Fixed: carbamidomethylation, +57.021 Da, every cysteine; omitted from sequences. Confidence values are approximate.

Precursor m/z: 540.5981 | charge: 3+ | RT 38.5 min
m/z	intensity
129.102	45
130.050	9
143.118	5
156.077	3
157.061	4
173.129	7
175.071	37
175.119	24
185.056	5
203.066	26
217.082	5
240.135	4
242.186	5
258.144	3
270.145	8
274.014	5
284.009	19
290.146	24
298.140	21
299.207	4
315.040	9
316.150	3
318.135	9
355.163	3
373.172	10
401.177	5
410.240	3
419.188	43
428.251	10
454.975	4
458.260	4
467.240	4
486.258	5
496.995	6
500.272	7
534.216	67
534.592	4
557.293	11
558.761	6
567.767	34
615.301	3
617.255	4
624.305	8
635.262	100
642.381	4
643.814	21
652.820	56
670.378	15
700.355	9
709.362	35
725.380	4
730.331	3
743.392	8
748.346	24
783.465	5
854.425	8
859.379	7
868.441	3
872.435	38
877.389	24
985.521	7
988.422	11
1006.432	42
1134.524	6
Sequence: DSLGLKEELTDEDR, probability 99%
Molecular formula: C66H110N18O29 | Theoretical neutral mass: 1618.7686 Da | Mass error: +2.4 ppm | Intensity explained: 82% | Protein: Centrosomal protein kizuna (KIZ, Q2M2Z5) | Protein's organism: Homo sapiens | Measured neutral mass: 1618.772 Da | Order not shown by the fragments: D1-S2
Fragment annotation:
| m/z | ion |
|---|---|
| 175.071 | a2 |
| 175.119 | y1 |
| 185.056 | b2-18 |
| 203.066 | b2 |
| 217.082 | int TD |
| 240.135 | int KE-18 |
| 242.186 | int LK |
| 258.144 | int KE |
| 290.146 | y2 |
| 298.140 | b3-18 |
| 299.207 | int GLK |
| 316.150 | b3 |
| 318.135 | y5(2+) |
| 355.163 | b4-18 |
| 373.172 | b4 |
| 401.177 | y3-18 |
| 419.188 | y3 |
| 428.251 | int GLKE |
| 458.260 | a5 |
| 486.258 | b5 |
| 500.272 | int LKEE |
| 534.216 | y4 |
| 534.592 | precursor-18(3+) |
| 558.761 | y9-18(2+) |
| 567.767 | y9(2+) |
| 615.301 | y10-18(2+) |
| 617.255 | y5-18 |
| 624.305 | y10(2+) |
| 635.262 | y5 |
| 643.814 | y11-18(2+) |
| 652.820 | y11(2+) |
| 700.355 | y12-18(2+) |
| 709.362 | y12(2+) |
| 725.380 | b7-18 |
| 730.331 | y6-18 |
| 743.392 | b7 |
| 748.346 | y6 |
| 854.425 | b8-18 |
| 859.379 | y7-18 |
| 872.435 | b8 |
| 877.389 | y7 |
| 985.521 | b9 |
| 988.422 | y8-18 |
| 1006.432 | y8 |
| 1134.524 | y9 |

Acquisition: Sample origin: Homo sapiens. Digestion protease: trypsin. The fragmentation method was HCD.